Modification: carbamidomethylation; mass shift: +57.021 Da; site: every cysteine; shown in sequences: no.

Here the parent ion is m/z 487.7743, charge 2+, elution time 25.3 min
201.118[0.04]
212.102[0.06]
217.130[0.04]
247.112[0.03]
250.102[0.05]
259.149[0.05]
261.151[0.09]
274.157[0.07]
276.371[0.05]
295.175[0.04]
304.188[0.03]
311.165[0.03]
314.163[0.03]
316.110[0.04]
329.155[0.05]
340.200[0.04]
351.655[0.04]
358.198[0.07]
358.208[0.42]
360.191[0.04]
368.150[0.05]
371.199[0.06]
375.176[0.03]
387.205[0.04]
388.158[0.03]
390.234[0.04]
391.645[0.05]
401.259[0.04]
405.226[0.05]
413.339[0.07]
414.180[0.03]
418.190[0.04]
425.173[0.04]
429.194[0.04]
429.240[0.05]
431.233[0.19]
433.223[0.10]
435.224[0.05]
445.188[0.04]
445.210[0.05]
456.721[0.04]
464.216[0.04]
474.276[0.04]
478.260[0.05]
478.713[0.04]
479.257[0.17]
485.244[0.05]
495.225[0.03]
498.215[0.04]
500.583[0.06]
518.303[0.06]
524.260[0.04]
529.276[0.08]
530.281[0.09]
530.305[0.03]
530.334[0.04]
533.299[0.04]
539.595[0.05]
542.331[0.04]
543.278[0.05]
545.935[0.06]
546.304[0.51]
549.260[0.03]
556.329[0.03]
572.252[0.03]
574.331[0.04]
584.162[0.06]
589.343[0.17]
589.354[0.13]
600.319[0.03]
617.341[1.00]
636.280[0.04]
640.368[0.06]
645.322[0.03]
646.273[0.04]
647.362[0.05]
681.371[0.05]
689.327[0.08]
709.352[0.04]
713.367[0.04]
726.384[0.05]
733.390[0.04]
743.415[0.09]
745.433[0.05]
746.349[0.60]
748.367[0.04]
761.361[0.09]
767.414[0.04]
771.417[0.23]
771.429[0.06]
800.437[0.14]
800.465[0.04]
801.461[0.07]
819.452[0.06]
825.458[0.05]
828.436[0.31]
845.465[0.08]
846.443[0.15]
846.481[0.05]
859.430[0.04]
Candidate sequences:
  RFEIAPGGK [99%]
Elemental formula: C44H71N13O12; Calculated mass: 973.5345 Da; Precursor neutral mass: 973.534 Da; Residues the ladder does not order: R1-E3
Peak annotations: 212.102 int. PGG; 261.151 y3; 340.200 y4-H2O; 358.208 y4; 405.226 a3; 429.240 y5; 433.223 b3; 479.257 p-NH3++; 529.276 b4-NH3; 542.331 y6; 546.304 b4; 589.343 a5; 600.319 b5-NH3; 617.341 b5; 743.415 a7; 771.417 b7; 800.437 y8-H2O; 828.436 b8

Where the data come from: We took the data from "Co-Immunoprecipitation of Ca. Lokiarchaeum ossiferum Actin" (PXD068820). This one is from Candidatus Lokiarchaeum ossiferum. Recorded for this sample: material: formaldehyde-crosslinked cell lysate; treatment: IgG beads (control); extract: immunoprecipitation, on-bead digest. Enzyme: trypsin. The peptides were measured on timsTOF HT.